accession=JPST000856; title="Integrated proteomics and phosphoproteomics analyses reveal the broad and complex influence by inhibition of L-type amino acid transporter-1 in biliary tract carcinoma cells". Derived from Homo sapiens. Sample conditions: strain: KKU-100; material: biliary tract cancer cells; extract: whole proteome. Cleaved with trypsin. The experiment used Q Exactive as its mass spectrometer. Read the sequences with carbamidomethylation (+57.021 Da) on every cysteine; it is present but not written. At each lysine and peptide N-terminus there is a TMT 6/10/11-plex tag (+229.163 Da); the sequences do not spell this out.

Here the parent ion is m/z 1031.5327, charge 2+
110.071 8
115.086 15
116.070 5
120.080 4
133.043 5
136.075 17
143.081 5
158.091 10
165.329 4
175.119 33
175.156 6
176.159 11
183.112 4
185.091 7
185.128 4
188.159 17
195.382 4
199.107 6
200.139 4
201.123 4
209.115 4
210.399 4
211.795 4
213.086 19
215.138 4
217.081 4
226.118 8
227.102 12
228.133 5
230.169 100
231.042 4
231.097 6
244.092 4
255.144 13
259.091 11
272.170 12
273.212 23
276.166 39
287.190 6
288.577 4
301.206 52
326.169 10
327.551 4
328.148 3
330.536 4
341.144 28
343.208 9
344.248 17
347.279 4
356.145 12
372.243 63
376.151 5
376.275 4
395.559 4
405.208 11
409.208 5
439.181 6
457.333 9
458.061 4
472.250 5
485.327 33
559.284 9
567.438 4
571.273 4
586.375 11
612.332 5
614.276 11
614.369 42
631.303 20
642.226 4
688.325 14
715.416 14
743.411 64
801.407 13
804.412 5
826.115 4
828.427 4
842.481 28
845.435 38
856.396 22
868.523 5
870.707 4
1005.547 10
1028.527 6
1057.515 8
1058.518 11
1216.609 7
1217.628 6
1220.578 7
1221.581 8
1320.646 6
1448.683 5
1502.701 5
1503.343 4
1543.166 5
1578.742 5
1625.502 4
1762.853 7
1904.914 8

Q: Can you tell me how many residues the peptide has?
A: The peptide is 16 residues long.

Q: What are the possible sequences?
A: AALEEVYPDLTPEETR (prob. 0.99)

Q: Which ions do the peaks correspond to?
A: 136.08 = immonium Y, 158.09 = y1-NH3, 175.12 = y1, 185.09 = internal-PD-CO, 185.13 = internal-AL, 199.11 = internal-TP, 213.09 = internal-PD, 215.14 = internal-LT, 227.10 = internal-PE, 230.17 = cleaved tag, 231.10 = internal-ET, 259.09 = internal-EE, 273.21 = a1, 276.17 = y2, 301.21 = b1, 326.17 = internal-PDL, 328.15 = internal-TPE, 344.25 = a2, 356.15 = internal-PEE, 372.24 = b2, 376.15 = internal-YPD, 405.21 = y3, 457.33 = a3, 485.33 = b3, 586.38 = a4, 614.28 = y5-NH3, 614.37 = b4, 631.30 = y5, 715.42 = a5, 743.41 = b5, 842.48 = b6, 845.44 = y7, 1005.55 = b7, 1057.52 = y9, 1058.52 = y9 isotope, 1217.63 = b9, 1220.58 = y10, 1221.58 = y10 isotope, 1448.68 = y12

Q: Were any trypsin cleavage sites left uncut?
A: None.

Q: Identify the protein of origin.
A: 5'-3' exoribonuclease 2 (XRN2, Q9H0D6), residues 660 to 675.